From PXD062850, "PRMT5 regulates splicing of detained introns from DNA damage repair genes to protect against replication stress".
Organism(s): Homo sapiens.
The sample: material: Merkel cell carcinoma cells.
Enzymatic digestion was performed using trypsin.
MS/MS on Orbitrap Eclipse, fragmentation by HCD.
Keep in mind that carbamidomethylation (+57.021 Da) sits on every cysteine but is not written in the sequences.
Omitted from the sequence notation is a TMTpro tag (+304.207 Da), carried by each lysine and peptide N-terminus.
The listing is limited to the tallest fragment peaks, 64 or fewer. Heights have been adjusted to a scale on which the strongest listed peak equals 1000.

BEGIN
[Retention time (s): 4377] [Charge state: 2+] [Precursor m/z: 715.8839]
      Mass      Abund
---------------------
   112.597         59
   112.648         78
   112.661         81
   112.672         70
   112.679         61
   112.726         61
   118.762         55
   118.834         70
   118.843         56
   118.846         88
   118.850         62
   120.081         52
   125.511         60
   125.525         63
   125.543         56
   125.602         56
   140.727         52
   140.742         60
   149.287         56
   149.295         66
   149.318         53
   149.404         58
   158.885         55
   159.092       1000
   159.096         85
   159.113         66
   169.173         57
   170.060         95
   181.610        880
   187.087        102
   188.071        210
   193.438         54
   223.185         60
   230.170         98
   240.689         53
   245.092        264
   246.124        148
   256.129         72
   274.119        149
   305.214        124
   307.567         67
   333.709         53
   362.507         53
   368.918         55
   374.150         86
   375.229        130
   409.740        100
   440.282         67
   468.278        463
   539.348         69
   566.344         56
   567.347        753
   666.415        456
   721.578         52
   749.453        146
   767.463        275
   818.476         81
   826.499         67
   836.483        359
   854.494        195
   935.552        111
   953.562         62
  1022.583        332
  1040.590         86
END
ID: YVVTSVSWW
Confidence in the match: 99%
PTMs: only the fixed ones; Monoisotopic mass: 1429.7566 Da; Error: -2.4 ppm; Intensity explained: 54%; Bonds covered: 7 of 8; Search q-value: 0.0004; Source protein: Eukaryotic translation initiation factor 3 subunit B (EIF3B, P55884); Location: 665-673; Precursor neutral mass: 1429.753 Da
Annotation:
m/z 159.092: imm. W
m/z 187.087: y1-H2O
m/z 246.124: internal-SW-CO
m/z 274.119: internal-SW
m/z 305.214: cleaved tag
m/z 440.282: a1
m/z 468.278: b1
m/z 539.348: a2
m/z 567.347: b2
m/z 666.415: b3
m/z 749.453: b4-H2O
m/z 767.463: b4
m/z 826.499: a5
m/z 836.483: b5-H2O
m/z 854.494: b5
m/z 935.552: b6-H2O
m/z 953.562: b6
m/z 1022.583: b7-H2O
m/z 1040.590: b7